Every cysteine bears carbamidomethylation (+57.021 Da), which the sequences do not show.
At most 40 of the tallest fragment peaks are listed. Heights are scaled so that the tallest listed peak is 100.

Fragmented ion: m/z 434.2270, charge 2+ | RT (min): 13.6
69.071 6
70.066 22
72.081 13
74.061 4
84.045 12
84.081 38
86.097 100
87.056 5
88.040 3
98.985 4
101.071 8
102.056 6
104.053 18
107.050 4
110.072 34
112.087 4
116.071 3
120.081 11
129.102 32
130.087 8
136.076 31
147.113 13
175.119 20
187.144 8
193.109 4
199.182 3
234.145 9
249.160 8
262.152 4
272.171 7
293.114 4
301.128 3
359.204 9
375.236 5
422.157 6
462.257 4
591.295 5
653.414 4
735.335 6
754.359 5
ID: IYEEVSK (confidence 95%)
Molecular formula: C39H62N8O14
Calculated mass: 866.4385 Da
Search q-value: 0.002
Source protein: EH domain-containing protein (PF3D7_0304200, Q9NLB8)
Protein positions: 341-347
Labelled peaks: Imm-V 72.081; Imm-E-H2O 84.045; Imm-K-NH3 84.081; Imm-L/I 86.097; Imm-E 102.056; y1-H2O 129.102; y1-NH3 130.087; Imm-Y 136.076; y1 147.113; y2 234.145; a2 249.160; internal YEE 422.157; y4 462.257; y5 591.295; y6 754.359

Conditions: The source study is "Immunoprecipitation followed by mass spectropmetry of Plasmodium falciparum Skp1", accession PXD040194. Species: Plasmodium falciparum 3D7. Cleaved with trypsin. Instrument = Q Exactive HF; fragmentation = HCD.